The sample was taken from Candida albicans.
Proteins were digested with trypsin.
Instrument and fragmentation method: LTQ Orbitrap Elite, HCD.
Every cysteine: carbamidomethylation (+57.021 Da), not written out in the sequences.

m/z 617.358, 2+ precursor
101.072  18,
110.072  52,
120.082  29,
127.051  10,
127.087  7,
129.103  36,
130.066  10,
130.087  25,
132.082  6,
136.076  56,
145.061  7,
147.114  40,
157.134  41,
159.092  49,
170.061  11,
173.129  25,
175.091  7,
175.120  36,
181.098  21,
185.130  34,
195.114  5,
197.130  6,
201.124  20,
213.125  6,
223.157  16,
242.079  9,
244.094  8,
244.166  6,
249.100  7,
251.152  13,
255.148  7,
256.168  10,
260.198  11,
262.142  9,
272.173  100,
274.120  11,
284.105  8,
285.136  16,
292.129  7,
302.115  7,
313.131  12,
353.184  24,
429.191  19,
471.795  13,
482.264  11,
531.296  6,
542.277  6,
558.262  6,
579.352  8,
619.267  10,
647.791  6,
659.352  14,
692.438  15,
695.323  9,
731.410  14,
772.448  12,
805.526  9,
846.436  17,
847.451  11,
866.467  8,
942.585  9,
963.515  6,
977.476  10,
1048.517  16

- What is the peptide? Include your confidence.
  YQHILFATLK
Match probability: 99%

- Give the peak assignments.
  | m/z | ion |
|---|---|
| 136.08 | Y immonium |
| 110.07 | H immonium |
| 147.11 | y(1) |
| 129.10 | y(1)-H2O |
| 120.08 | F immonium |
| 130.09 | y(1)-NH3 |
| 429.19 | b(3) |
| 101.07 | Q immonium |
| 692.44 | y(6) |
| 471.80 | y(8)++ |
| 260.20 | y(2) |
| 274.12 | b(2)-H2O |
| 942.59 | y(8) |
| 805.53 | y(7) |
| 579.35 | y(5) |
| 292.13 | b(2) |
| 542.28 | b(4) |

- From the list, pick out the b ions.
  b2, b3 and b4.